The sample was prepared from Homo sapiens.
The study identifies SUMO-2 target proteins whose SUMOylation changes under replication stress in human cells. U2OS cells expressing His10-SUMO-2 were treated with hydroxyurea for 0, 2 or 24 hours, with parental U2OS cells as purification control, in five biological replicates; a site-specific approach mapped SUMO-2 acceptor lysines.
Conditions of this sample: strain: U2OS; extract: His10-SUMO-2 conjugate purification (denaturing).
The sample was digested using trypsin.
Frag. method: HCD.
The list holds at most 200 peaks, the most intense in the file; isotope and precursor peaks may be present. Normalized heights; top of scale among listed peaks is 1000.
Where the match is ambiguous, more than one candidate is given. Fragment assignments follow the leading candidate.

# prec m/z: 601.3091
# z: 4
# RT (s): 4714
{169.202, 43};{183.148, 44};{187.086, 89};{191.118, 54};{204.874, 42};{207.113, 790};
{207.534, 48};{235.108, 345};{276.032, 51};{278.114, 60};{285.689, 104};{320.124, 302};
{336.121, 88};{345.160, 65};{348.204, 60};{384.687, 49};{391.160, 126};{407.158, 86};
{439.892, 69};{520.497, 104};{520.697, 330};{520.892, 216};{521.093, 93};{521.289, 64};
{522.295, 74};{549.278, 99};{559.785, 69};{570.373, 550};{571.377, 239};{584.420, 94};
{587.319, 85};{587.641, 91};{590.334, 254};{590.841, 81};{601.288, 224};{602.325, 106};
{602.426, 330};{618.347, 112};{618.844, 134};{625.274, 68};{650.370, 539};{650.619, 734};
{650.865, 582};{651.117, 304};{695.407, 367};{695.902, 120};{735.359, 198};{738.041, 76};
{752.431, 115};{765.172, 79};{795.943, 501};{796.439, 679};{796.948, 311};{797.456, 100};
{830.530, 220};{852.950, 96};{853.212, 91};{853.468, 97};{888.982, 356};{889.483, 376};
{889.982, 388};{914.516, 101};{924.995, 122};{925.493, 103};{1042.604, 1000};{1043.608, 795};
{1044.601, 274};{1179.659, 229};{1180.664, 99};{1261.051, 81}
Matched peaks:
- 1042.604: y_9
- 1043.608: y_9 M+1
- 207.113: a_2
- 796.439: y_14++ M+1
- 570.373: y_5
- 795.943: y_14++
- 889.982: y_15++ M+2
- 889.483: y_15++ M+1
- 695.407: y_12++
- 888.982: y_15++
- 235.108: b_2
- 796.948: y_14++ M+2
- 320.124: GDF internal
- 590.334: y_10++
- 571.377: y_5 M+1
- 1179.659: y_10
- 830.530: y_7
- 391.160: GDFA internal
- 752.431: y_13++
- 285.689: y_5++
- 797.456: y_14++ M+3
- 1180.664: y_10 M+1
- 336.121: YGD internal
- 407.158: b_4
- 590.841: y_10++ M+1
- 625.274: b_6
- 348.204: y_9+++
Plausible peptides:
* AYGDFAWSNPLHPDIFPGLRK picked at isotope +1 - highly likely
PTMs: none | Molecular formula: C114H161N29O29 | Calculated monoisotopic mass: 2400.2015 Da | Protein match: Sphingosine-1-phosphate lyase 1 (SGPL1, O95470) | Residues: 163-183